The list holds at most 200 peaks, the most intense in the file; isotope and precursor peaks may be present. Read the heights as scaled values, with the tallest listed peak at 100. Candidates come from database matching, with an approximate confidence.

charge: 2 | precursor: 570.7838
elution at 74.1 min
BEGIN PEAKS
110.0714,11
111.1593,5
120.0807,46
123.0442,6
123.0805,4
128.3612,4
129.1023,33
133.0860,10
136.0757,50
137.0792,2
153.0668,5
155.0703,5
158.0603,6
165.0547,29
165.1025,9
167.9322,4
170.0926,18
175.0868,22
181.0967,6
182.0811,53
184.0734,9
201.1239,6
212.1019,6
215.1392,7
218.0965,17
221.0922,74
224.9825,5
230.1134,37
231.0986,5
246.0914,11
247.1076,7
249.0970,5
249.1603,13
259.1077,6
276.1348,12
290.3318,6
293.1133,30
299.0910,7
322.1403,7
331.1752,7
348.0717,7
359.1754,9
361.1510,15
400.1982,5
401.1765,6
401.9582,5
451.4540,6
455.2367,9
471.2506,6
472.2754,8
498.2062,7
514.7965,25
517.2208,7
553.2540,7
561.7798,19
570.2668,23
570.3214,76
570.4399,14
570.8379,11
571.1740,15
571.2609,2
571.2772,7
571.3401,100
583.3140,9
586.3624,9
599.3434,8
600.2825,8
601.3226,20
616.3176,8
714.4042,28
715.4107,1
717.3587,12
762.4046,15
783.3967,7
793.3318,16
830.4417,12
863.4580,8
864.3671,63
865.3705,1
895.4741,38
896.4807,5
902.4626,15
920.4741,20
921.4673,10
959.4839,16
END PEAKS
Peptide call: NMLKETLEY (prob. 99%)
Elemental formula: C50H81N11O17S
Theoretical neutral mass: 1139.5533 Da
Mass error: -0.2 ppm
Share of listed intensity explained: 23%
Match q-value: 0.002
Protein match: Golgin subfamily A member 1 (GOLGA1, Q92805)
Protein positions: 732-740
Taxon: Homo sapiens
Observed mass: 1139.553 Da
Peaks accounted for: y1+ at 182.08, y7+ at 895.47, b2+ at 246.09, b3+ at 359.18, b5+ at 616.32, b6+ at 717.36, b7+ at 830.44, b8+ at 959.48, y2-H2O+ at 293.11, a2+ at 218.10, a3+ at 331.18, prec-H2O++ at 561.78, internal-LKET at 472.28, immonium Y at 136.08, immonium Y M+1 at 137.08, y7+ M+1 at 896.48

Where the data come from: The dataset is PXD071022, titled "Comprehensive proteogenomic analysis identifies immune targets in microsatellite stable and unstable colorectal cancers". The sample was taken from Homo sapiens. Sample details: material: primary tumor tissue (colon); clinical group: mucinous adenocarcinoma; extract: HLA class I peptides (W6/32 immunoprecipitation). Measurement was carried out with no protease digestion. Recorded on Orbitrap Ascend.